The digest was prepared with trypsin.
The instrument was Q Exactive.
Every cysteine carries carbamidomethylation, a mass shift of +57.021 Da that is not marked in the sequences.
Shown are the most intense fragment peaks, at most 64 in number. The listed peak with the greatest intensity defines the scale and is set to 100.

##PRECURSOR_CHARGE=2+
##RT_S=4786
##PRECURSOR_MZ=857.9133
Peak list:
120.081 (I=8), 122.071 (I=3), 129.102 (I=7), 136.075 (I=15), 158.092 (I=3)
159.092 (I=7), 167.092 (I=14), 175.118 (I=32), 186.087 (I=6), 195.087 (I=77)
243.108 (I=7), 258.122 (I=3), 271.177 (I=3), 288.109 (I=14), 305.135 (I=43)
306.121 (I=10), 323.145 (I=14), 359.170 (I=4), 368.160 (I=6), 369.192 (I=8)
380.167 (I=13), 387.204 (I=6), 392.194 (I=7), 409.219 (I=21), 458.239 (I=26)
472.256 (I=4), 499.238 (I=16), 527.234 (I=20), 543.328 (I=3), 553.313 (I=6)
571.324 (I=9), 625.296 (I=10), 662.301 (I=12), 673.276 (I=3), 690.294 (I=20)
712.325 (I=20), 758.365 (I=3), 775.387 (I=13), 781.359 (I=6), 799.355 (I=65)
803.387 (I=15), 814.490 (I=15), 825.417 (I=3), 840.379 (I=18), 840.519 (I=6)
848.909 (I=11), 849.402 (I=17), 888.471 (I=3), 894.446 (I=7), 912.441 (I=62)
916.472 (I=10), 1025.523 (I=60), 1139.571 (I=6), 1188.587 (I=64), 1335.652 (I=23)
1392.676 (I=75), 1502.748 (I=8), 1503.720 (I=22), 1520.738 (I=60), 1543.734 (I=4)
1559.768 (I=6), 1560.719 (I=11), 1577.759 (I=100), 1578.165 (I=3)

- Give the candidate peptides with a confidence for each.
  HGQGFYLLSSSEYAR
Est. probability: 99%

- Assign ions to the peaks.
    1577.76 y14
  195.09 b2
  1392.68 y12
  799.36 y7
  1188.59 y10
  912.44 y8
  1025.52 y9
  1520.74 y13
  305.14 b3-H2O
  175.12 y1
  1335.65 y11
  1503.72 y13-NH3
  409.22 y3
  527.23 b5
  690.29 b6
  712.33 y6
  849.40 p-NH3++
  499.24 a5
  803.39 b7
  136.08 immonium Y
  167.09 a2
  323.15 b3
  775.39 a7
  380.17 b4
  662.30 a6
  848.91 p-H2O++
  1560.72 y14-NH3
  625.30 y5
  916.47 b8
  306.12 b3-NH3
  120.08 immonium F
  392.19 y3-NH3
  243.11 internal GQG
  186.09 internal GQ
  368.16 internal GFY
  158.09 y1-NH3
  888.47 a8
  673.28 b6-NH3

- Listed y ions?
  y1, y3, y5, y6, y7, y8, y9, y10, y11, y12, y13 and y14.

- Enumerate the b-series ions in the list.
  b2, b3, b4, b5, b6, b7 and b8.

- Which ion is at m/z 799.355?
  m/z 799.355 is assigned as y7, that is, the last 7 residues (SSSEYAR), charge 1+.

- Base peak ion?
  m/z 1577.759 is due to y14, that is, the last 14 residues (GQGFYLLSSSEYAR), charge 1+.